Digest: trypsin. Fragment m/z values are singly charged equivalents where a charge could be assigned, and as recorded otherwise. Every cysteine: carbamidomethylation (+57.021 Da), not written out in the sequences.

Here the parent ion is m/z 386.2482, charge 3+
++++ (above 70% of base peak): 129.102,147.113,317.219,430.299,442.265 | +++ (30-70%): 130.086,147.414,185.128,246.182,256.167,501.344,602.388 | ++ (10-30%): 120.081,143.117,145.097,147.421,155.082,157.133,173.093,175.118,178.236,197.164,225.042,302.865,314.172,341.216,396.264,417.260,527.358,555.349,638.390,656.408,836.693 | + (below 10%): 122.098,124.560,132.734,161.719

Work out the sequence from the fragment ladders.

The precursor ion (m/z 386.2482, charge 3+) has a neutral mass of 1155.723 Da.

y ladder, read from the C-terminal end, beginning with water plus a proton (19.018):
y1 147.113: +128.095 = K
y2 246.182: +99.069 = V
y3 317.219: +71.037 = A
y4 430.299: +113.080 = L/I
y5 501.344: +71.045 = A
y6 602.388: +101.044 = T
Beyond the last y ion, up to the whole peptide (MH+): 554.34 = a gap, not read here

Here is the b series, read from the N-terminus and starting from a proton (1.007):
b? 442.265: +441.258 = a gap, not read here
b? 555.349: +113.084 = L/I
b? 656.408: +101.059 = T

From these steps alone: [441.258 Da]LTALAVK. I and L are not distinguished.

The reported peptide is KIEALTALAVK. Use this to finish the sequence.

441.258: KIEA, 441.259 by calculation
The whole peptide comes to 1155.723 Da, against 1155.723 measured.

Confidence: confident, 99%
Marked peaks:
  129.102 y1-H2O
  130.086 y1-NH3
  145.097 int TA-CO
  147.113 y1
  155.082 int TA-H2O
  157.133 int AL-CO
  173.093 int TA
  185.128 int AL
  246.182 y2
  256.167 int ALA
  314.172 int IEA
  317.219 y3
  430.299 y4
  442.265 b4
  501.344 y5
  527.358 a5
  555.349 b5
  602.388 y6
  638.390 b6-H2O
  656.408 b6